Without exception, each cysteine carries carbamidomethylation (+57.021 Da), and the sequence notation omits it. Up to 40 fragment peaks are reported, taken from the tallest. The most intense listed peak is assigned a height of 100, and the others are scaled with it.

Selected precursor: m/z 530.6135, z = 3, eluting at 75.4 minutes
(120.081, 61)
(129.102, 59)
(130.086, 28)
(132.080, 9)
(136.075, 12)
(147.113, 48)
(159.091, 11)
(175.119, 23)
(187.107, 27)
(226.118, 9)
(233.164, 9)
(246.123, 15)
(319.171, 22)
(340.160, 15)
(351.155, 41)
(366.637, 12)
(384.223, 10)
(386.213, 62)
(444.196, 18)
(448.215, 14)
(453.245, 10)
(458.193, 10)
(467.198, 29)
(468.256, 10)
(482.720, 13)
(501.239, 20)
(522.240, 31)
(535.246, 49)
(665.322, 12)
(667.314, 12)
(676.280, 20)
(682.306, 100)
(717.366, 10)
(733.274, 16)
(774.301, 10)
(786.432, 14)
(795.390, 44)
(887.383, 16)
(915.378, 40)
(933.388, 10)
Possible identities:
  DVKPQNIIFSEGSR (probable)
Mods: none
Elemental formula: C69H112N20O23
Cleavages seen: 6 of 13
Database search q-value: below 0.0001
Observed mass: 1588.819 Da
Stretches of unproven order: D1-I7, G12-S13
Matched peaks: y1 = 175.119, y3 = 319.171, y4 = 448.215, y5 = 535.246, y6 = 682.306, y7 = 795.390, b6-NH3 = 665.322, a2 = 187.107, internal PQN = 340.160, internal PQNI = 453.245, internal KPQN = 468.256, imm. F = 120.081

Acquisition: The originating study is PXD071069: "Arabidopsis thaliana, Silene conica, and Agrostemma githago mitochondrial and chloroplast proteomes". Recorded for this sample: organism: Arabidopsis thaliana; strain: Col-0; material: purified chloroplasts from rosette leaves; time: about 9 weeks after sowing; medium: potting mix, short day (10 h light); extract: PreOmics iST lysis, S-trap tryptic digest. For digestion, trypsin was used. Spectra were acquired by HCD fragmentation; the instrument was Q Exactive HF.